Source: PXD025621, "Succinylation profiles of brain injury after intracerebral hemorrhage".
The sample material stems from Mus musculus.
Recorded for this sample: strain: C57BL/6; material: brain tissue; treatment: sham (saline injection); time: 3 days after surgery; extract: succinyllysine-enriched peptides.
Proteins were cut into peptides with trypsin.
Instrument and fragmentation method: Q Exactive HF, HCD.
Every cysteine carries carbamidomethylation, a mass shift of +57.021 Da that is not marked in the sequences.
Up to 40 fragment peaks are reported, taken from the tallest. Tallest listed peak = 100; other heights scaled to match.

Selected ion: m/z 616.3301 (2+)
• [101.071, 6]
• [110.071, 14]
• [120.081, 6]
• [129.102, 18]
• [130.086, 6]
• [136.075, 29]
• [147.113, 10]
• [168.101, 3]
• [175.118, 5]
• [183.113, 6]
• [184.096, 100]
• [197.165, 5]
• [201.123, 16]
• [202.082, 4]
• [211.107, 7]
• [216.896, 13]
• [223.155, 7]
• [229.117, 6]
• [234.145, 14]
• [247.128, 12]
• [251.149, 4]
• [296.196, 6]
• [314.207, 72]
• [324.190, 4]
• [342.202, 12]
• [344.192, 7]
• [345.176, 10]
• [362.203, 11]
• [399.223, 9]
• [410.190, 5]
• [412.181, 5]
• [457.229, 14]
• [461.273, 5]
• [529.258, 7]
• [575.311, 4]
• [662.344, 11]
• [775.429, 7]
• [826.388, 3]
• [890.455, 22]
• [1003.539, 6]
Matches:
#1 K[Succinyl]LDLSNVQSK | 99%
Chemical formula: C52H90N14O20
Mass error: +0.1 ppm
Share of listed intensity explained: 52%
Bonds covered: 9 of 9
Observed mass: 1230.646 Da
Ions assigned: 314.207 -> a2; 890.455 -> y8; 129.102 -> y1-18; 201.123 -> a1; 234.145 -> y2; 457.229 -> b3; 342.202 -> b2; 362.203 -> y3; 662.344 -> y6; 147.113 -> y1; 345.176 -> y3-17; 344.192 -> y3-18; 775.429 -> y7; 1003.539 -> y9; 130.086 -> y1-17; 229.117 -> internal-LD; 101.071 -> imm(Q); 461.273 -> y4; 202.082 -> internal-SN; 575.311 -> y5; 324.190 -> b2-18